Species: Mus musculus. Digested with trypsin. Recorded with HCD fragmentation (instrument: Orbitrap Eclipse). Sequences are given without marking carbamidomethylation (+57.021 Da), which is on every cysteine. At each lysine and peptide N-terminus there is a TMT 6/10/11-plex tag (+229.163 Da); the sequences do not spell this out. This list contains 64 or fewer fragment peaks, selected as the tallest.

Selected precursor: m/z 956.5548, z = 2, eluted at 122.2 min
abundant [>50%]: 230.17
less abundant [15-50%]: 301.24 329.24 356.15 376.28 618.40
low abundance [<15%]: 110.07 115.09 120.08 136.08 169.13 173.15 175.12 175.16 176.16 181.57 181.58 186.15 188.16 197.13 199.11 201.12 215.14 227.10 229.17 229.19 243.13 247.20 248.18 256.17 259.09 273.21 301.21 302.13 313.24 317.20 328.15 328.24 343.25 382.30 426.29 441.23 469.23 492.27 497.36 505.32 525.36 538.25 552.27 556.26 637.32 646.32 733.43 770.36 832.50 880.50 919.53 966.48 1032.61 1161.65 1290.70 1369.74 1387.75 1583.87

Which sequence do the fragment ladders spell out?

A precursor at m/z 956.5548 with charge 2+ means a neutral mass of 1911.095 Da.

y ions, from the C-terminus, starting at water plus a proton (19.018):
y1 376.28: +357.26 = K(+229.16)
y2 505.32: +129.04 = E
y3 618.40: +113.08 = L/I
y4 733.43: +115.03 = D
y5 832.50: +99.07 = V
y6 919.53: +87.03 = S
y7 1032.61: +113.08 = L/I
y8 1161.65: +129.04 = E
y9 1290.70: +129.05 = E
y10 1387.75: +97.05 = P
y12 1583.87: +196.12 = a gap consistent with P + V
From the last y ion to the intact peptide (MH+): 328.23 = V with the terminal +229.16

The b ions, taken from the N-terminus, build up from a proton (1.007):
b1 329.24: +328.23 = V with the terminal +229.16
b2 426.29: +97.05 = P
b3 525.36: +99.07 = V
b ion 880.50: +355.14 = residues left unassigned

The sequence assigned to this spectrum is VPVPEEISVDLEK, and its computed mass is 1911.097 Da. The steps do not tell L from I, so the letters chosen there are not shown by the ladders.

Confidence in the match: 99%
Fragment annotation: 376.28 = y1+, 505.32 = y2+, 618.40 = y3+, 733.43 = y4+, 832.50 = y5+, 919.53 = y6+, 1032.61 = y7+, 1161.65 = y8+, 1290.70 = y9+, 1387.75 = y10+, 1583.87 = y12+, 329.24 = b1+, 426.29 = b2+, 525.36 = b3+, 880.50 = b6+, 1369.74 = y10-H2O+, 301.24 = a1+, 497.36 = a3+, 169.13 = internal-PV-CO, 197.13 = internal-PV, 199.11 = internal-PE-CO, 201.12 = internal-IS, 215.14 = internal-EI-CO, 227.10 = internal-PE, 243.13 = internal-EI, 259.09 = internal-EE, 302.13 = internal-SVD, 356.15 = internal-PEE, 469.23 = internal-PEEI, 552.27 = internal-PVPEE, 556.26 = internal-PEEIS, 230.17 = tag ion